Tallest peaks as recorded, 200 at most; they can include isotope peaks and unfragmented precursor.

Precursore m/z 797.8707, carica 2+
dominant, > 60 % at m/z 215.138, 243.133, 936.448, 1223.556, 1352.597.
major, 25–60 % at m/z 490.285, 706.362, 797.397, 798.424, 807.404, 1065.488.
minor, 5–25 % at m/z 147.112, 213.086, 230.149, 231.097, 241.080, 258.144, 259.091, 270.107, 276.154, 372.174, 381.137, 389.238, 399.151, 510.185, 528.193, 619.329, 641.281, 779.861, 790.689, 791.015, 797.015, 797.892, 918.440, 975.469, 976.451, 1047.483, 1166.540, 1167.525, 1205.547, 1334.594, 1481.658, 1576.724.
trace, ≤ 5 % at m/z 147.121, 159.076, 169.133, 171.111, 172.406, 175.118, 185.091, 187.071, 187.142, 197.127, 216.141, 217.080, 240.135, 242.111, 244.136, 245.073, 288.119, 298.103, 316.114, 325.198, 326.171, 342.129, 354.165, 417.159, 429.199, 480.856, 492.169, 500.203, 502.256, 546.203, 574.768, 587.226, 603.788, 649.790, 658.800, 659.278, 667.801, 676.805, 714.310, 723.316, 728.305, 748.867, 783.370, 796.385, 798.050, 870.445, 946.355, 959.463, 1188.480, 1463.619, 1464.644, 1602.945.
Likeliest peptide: LEEGTEETSETLEK 0.99
PTMs: none
Molecular formula: C65H107N15O31
Theoretical neutral mass: 1593.7257 Da
Share of listed intensity explained: 71%
From protein: Golgin subfamily A member 3 (GOLGA3, Q08378)
Measured neutral mass: 1593.727 Da
Peak identities: y1+ = 147.11; int. GT = 159.08; int. EG = 187.07; int. TE-H2O = 213.09; a2+ = 215.14; a2+ 13C = 216.14; int. SE = 217.08; int. TE = 231.10; int. EE-H2O = 241.08; b2+ = 243.13; b2+ 13C = 244.14; y2-H2O+ = 258.14; int. EE = 259.09; int. EGT-H2O = 270.11; y2+ = 276.15; int. EGT = 288.12; int. EEG-H2O = 298.10; int. EEG = 316.11; b3-H2O+ = 354.17; b3+ = 372.17; y3+ = 389.24; int. EEGT = 417.16; b4+ = 429.20; y4+ = 490.29; y10-H2O++ = 574.77; y5+ = 619.33; b6-H2O+ = 641.28; b6+ = 659.28; y12-H2O++ = 667.80; y12++ = 676.81; y6+ = 706.36; y7+ = 807.40; y8-H2O+ = 918.44; y8+ = 936.45; y9-H2O+ = 1047.48; y9+ = 1065.49; y10+ = 1166.54; b11-H2O+ = 1188.48; y11-H2O+ = 1205.55; y11+ = 1223.56; y12-H2O+ = 1334.59; y12+ = 1352.60; y13-H2O+ = 1463.62; y13+ = 1481.66

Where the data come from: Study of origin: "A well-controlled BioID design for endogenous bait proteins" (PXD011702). Biological source: Homo sapiens. Conditions of this sample: strain: HCT116; material: cells; treatment: doxorubicin and biotin; dose: doxorubicin 1 µM; biotin 50 µM; time: 24 h; medium: McCoy's 5A with dialyzed FBS; extract: streptavidin enrichment of biotinylated proteins. The proteins underwent trypsin digestion. Run on Q Exactive. The software merged each recognised isotope cluster into one peak at charge 1.